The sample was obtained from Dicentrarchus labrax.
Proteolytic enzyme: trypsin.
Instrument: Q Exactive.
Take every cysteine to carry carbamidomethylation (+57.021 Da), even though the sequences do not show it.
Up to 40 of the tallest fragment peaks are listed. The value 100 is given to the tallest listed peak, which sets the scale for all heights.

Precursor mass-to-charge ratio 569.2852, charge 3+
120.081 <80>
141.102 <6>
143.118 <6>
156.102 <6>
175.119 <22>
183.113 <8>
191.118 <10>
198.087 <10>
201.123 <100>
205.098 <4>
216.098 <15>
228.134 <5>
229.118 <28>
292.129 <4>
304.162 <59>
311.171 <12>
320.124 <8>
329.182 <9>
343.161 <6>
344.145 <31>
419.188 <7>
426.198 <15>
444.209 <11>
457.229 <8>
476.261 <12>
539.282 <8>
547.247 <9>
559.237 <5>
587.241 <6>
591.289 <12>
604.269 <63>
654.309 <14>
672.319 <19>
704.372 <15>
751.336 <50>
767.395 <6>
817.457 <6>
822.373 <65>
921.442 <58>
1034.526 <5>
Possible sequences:
1. DLDINTIVAFGQDER (99%)
Elemental formula: C73H116N20O27 | Mass error: +1.1 ppm | Intensity explained: 85% | Cleavages seen: 12 of 14 | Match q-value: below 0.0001 | Protein's organism: Dicentrarchus labrax | Precursor neutral mass: 1704.834 Da | Order not shown by the fragments: D1-L2, N5-T6
Annotation: {"120.081": "imm. F", "175.119": "y1", "198.087": "int(NT-H2O)", "201.123": "a2", "205.098": "int(FG)", "216.098": "int(NT)", "228.134": "int(IN)", "229.118": "b2", "304.162": "y2", "311.171": "int(INT-H2O)", "329.182": "int(INT)", "343.161": "int(DIN)", "344.145": "b3", "419.188": "y3", "444.209": "int(DINT)", "457.229": "b4", "547.247": "y4", "587.241": "y5-NH3", "604.269": "y5", "654.309": "b6-H2O", "672.319": "b6", "751.336": "y6", "767.395": "b7-H2O", "822.373": "y7", "921.442": "y8", "1034.526": "y9"}